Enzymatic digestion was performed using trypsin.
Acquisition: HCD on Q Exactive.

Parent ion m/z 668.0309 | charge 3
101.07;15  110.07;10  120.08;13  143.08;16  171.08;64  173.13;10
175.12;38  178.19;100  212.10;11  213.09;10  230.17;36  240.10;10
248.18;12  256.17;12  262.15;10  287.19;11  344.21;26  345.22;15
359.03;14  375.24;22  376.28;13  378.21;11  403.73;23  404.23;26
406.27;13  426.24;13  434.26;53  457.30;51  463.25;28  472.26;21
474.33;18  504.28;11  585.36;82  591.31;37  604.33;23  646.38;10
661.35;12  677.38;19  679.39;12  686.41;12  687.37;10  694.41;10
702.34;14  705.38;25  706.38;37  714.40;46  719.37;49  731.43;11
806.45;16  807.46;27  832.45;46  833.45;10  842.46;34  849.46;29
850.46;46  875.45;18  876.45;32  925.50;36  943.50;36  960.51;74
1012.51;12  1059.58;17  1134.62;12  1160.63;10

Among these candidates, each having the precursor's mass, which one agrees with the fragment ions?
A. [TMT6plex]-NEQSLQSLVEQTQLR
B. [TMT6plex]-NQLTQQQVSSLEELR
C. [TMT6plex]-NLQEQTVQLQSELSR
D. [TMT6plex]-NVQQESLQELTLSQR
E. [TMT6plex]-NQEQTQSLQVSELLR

Candidate C, [TMT6plex]-NLQEQTVQLQSELSR. Per candidate, the matched b and y ions number 2 for A, 5 for B, 16 for C, 3 for D and 2 for E.

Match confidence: confident
Ions assigned:
mz,ion
101.07,imm(Q)
175.12,y1
230.17,intact tag
262.15,y2
344.21,b1
375.24,y3
457.30,b2
504.28,y4
585.36,b3
591.31,y5
686.41,a4
702.34,y6-NH3
714.40,b4
719.37,y6
832.45,y7
842.46,b5
925.50,b6-H2O
943.50,b6
960.51,y8
1059.58,y9
1160.63,y10